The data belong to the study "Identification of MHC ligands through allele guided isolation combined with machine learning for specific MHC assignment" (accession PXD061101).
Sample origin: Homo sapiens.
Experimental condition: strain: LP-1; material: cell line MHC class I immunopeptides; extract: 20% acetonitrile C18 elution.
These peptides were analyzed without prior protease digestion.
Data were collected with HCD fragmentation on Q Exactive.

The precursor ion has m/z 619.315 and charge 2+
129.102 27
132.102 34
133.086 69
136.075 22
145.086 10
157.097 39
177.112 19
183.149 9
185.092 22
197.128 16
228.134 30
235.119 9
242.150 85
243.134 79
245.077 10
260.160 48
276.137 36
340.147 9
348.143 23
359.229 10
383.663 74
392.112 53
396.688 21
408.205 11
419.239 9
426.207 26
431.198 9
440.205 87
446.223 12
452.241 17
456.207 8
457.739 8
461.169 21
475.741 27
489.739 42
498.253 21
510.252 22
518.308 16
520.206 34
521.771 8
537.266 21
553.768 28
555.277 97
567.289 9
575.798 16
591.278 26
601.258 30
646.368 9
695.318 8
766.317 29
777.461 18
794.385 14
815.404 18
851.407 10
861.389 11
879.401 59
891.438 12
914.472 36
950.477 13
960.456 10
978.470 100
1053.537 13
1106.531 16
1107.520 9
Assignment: SPM(ox)EPHALVQL
Confidence: high, 99%
Runners-up: none found
Mods: oxidation on M3 | Matched intensity: 59% | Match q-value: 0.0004 | Species: Homo sapiens
Fragment ions:
y1: 132.102
y2: 260.160
y3: 359.229
y7: 777.461
y9: 1053.537
y10^2+: 575.798
b2: 185.092
b4: 461.169
b6^2+: 348.143
b7: 766.317
b7^2+: 383.663
b8: 879.401
b8^2+: 440.205
b9: 978.470
b9^2+: 489.739
b10: 1106.531
b10^2+: 553.768
y2-18: 242.150
y2-17: 243.134
y10-17^2+: 567.289
b8-64: 815.404
b8-18: 861.389
b8-18^2+: 431.198
b9-64: 914.472
b9-18: 960.456
a2: 157.097
a8: 851.407
a9: 950.477
internal VQ: 228.134
internal PH: 235.119
internal PHAL: 419.239
internal PHALV: 518.308
internal PHALVQ: 646.368